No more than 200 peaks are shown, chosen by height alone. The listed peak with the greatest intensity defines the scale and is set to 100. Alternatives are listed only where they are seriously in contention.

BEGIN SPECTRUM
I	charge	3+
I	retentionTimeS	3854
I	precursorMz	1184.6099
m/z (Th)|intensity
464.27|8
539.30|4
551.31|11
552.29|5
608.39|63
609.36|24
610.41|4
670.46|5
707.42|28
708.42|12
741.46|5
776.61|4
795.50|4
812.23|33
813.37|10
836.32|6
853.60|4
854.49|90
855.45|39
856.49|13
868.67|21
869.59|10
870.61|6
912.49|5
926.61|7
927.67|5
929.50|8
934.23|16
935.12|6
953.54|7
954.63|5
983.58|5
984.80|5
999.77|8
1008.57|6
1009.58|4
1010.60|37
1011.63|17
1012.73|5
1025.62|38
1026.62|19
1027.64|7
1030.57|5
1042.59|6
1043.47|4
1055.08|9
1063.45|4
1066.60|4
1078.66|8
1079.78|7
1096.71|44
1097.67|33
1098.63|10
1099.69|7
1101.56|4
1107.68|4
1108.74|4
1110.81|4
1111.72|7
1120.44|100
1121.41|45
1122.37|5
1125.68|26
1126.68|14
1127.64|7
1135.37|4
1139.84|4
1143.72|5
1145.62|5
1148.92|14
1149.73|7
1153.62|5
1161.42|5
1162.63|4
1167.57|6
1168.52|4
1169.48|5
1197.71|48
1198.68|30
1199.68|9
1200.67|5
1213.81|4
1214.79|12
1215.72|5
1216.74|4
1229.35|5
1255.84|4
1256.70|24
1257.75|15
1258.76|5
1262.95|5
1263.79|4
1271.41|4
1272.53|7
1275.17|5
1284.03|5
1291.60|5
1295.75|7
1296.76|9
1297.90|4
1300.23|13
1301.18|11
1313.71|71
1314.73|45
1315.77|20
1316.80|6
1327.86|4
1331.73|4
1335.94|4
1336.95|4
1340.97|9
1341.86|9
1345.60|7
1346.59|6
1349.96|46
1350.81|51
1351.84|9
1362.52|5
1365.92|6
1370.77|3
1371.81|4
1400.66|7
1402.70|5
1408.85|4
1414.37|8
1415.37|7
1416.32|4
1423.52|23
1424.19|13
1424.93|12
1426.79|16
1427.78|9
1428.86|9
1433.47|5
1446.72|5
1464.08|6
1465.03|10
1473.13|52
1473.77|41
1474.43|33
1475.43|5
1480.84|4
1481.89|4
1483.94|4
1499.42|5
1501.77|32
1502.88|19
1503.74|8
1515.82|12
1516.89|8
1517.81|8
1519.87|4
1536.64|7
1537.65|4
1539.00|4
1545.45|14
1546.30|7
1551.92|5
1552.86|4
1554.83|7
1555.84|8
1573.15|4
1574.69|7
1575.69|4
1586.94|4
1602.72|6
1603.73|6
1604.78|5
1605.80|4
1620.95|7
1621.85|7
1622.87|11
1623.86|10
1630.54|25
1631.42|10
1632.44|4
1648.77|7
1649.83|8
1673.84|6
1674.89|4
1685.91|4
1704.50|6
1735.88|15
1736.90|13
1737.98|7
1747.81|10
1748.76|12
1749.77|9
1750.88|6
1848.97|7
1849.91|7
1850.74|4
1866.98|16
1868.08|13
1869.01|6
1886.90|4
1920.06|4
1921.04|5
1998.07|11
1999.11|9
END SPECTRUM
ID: LPVVNFAAGGVATPADAALMMQLGMDGVFVGSGIFK, probability 0.99
PTMs: none | Formula: C161H255N39O45S3 | Precursor error: +1.5 ppm | Protein: pyridoxal 5'-phosphate synthase (glutamine hydrolyzing) (CHLRE_15g643550v5, A0A2K3CWZ6) | Residues: 208-243 | Organism: Chlamydomonas reinhardtii | Precursor neutral mass: 3550.808 Da | Residues whose order the peaks leave open: L1-F6, P14-D16, G33-K36
Matched peaks: {"464.27": "y(4)", "551.31": "y(5)", "608.39": "y(6)", "707.42": "y(7)", "854.49": "y(8)", "953.54": "y(9)", "1010.60": "y(10)", "1125.68": "y(11)", "1256.70": "y(12)", "1313.71": "y(13)", "1426.79": "y(14)", "1554.83": "y(15)", "1685.91": "y(16)", "1370.77": "y(28)^2", "670.46": "b(6)", "741.46": "b(7)", "926.61": "b(10)", "1025.62": "b(11)", "1096.71": "b(12)", "1197.71": "b(13)", "1480.84": "b(16)", "1551.92": "b(17)", "1622.87": "b(18)", "812.23": "b(18)^2", "1735.88": "b(19)", "868.67": "b(19)^2", "1866.98": "b(20)", "934.23": "b(20)^2", "1998.07": "b(21)", "999.77": "b(21)^2", "1120.44": "b(23)^2", "1148.92": "b(24)^2", "1300.23": "b(27)^2", "1349.96": "b(28)^2", "1423.52": "b(29)^2", "1473.13": "b(30)^2", "1296.76": "y(13)-17", "795.50": "b(8)-17", "1008.57": "b(11)-17", "1078.66": "b(12)-18", "609.36": "y(6) isotope", "708.42": "y(7) isotope", "855.45": "y(8) isotope", "927.67": "b(10) isotope", "954.63": "y(9) isotope", "1009.58": "b(11)-17 isotope", "1011.63": "y(10) isotope", "1026.62": "b(11) isotope", "1079.78": "b(12)-18 isotope", "1097.67": "b(12) isotope", "1126.68": "y(11) isotope", "1198.68": "b(13) isotope", "1257.75": "y(12) isotope", "1297.90": "y(13)-17 isotope", "1314.73": "y(13) isotope", "1427.78": "y(14) isotope", "1481.89": "b(16) isotope", "1552.86": "b(17) isotope", "1555.84": "y(15) isotope", "1623.86": "b(18) isotope", "1736.90": "b(19) isotope", "1868.08": "b(20) isotope", "1999.11": "b(21) isotope"}

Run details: The analysed material came from Chlamydomonas reinhardtii. Recorded for this sample: run type: fraction series; material: whole cells; fraction: 50. Digestion enzyme: trypsin. The data were collected using CID fragmentation. MS2 resolution: low (0.5 m/z tolerance).